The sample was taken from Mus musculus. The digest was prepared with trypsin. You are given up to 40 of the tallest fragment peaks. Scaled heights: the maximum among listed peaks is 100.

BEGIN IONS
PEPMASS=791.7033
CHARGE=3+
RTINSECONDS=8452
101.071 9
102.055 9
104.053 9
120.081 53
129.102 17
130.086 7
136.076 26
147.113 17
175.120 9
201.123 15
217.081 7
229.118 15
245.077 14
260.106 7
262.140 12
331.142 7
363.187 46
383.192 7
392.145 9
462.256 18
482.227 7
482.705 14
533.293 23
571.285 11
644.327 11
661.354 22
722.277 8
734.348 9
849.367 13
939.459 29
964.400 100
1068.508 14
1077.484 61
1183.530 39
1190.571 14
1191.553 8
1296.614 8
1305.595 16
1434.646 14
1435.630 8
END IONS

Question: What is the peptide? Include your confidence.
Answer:
* VRGEEYDDLLDEFMQAVTDK	very strong, 99%

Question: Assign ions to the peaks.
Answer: 147.113 y1; 262.140 y2; 363.187 y3; 462.256 y4; 533.293 y5; 661.354 y6; 939.459 y8; 1068.508 y9; 1183.530 y10; 1296.614 y11; 571.285 b5; 734.348 b6; 849.367 b7; 964.400 b8; 482.705 b8++; 1077.484 b9; 1190.571 b10; 1305.595 b11; 1434.646 b12; 129.102 y1-H2O; 130.086 y1-NH3; 644.327 y6-NH3; 120.081 b2-NH3++; 201.123 internal VT; 217.081 internal TD; 229.118 internal DL; 245.077 internal DE; 260.106 internal MQ; 331.142 internal MQA; 392.145 internal DEF; 101.071 immonium Q; 102.055 immonium E; 104.053 immonium M; 136.076 immonium Y

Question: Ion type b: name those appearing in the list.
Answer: b5, b6, b7, b8, b9, b10, b11 and b12.

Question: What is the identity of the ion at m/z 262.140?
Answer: That's y2 at m/z 262.140, in other words the last 2 residues (DK), charge 1+.